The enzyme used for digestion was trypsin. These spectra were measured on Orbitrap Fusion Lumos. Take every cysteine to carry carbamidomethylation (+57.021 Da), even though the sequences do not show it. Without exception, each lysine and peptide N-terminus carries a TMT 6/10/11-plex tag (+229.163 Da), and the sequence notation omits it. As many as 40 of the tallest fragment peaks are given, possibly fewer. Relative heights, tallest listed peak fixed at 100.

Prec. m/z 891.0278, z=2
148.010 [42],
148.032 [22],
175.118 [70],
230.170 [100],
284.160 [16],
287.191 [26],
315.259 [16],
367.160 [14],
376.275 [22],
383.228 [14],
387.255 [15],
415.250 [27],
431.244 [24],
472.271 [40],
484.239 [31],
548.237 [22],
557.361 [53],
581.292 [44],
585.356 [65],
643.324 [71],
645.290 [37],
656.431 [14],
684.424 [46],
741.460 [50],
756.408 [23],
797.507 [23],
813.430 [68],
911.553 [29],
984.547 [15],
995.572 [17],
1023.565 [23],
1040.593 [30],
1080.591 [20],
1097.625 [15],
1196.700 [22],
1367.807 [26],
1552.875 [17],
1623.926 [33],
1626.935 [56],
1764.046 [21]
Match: GQGIVLNEPSVVAIR, secure, 99%
Modified residues: only the fixed ones
Calculated mass: 1780.0410 Da
Error: +0.0 ppm
Intensity explained: 53%
Bond coverage: 9 of 14
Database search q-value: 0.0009
Measured neutral mass: 1780.041 Da
Order not fixed by the main ion series: P9-I14
Fragment ions:
- y1, 175.12
- intact tag, 230.17
- internal-PSV, 284.16
- b1, 287.19
- internal-PSVV, 383.23
- a2, 387.26
- b2, 415.25
- b3, 472.27
- a4, 557.36
- b4, 585.36
- a5, 656.43
- b5, 684.42
- y7, 741.46
- b6, 797.51
- b7, 911.55
- y9, 984.55
- b8-NH3, 1023.57
- b8, 1040.59
- y10, 1097.63
- y11, 1196.70